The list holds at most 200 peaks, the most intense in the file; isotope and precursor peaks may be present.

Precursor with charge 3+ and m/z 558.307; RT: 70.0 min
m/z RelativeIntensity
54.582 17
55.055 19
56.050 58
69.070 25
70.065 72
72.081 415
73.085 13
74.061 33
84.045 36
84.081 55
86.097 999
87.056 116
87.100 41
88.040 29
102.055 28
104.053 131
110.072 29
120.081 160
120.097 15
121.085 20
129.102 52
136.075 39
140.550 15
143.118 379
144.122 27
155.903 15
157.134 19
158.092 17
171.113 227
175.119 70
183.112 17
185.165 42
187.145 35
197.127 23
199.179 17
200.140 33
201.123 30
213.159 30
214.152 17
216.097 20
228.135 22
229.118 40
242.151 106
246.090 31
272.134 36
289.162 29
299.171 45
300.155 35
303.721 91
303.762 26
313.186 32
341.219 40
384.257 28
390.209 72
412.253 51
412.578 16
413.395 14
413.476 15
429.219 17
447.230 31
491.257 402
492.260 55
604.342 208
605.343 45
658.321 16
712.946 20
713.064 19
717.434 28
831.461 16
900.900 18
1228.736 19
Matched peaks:
immonium V: 72.081
immonium V iso1: 73.085
immonium T: 74.061
immonium E-H2O: 84.045
immonium L/I: 86.097
immonium N: 87.056
immonium L/I iso1: 87.100
immonium E: 102.055
immonium M: 104.053
a2: 143.118
a2 iso1: 144.122
y1-NH3: 158.092
b2: 171.113
y1: 175.119
internal IV-CO: 185.165
internal NL-CO: 200.140
internal VE-CO: 201.123
internal IV: 213.159
a3: 214.152
internal TN: 216.097
internal NL: 228.135
internal VE: 229.118
b3: 242.151
internal MN: 246.090
y2-NH3: 272.134
y2: 289.162
b4: 299.171
internal VEA: 300.155
internal NLI: 341.219
y3: 390.209
b5: 412.253
y4: 491.257
y4 iso1: 492.260
y5: 604.342
y5 iso1: 605.343
y7: 831.461
Assignment: AVAGIVEAMNLITTNR (confidence 99%)
PTMs: none | Formula: C71H125N21O23S | Intensity explained: 78% | Source protein: Amino acid ABC transporter substrate-binding protein (FTRO_0041350, A0A3F3H1B6) | Protein positions: 168-183 | Organism: Fructobacillus tropaeoli | Order not shown by the fragments: A1-V2, V6-M9, N10-L11

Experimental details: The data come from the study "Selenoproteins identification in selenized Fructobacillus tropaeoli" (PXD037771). Sample species: Fructobacillus tropaeoli. Recorded for this sample: strain: CRL 2034; material: cell-free extract; medium: MRSf; time: 24 h growth; extract: size-exclusion chromatography selenium peak fraction, trypsin digest. Digest: trypsin. The instrument was Q Exactive HF, and the fragmentation method was HCD.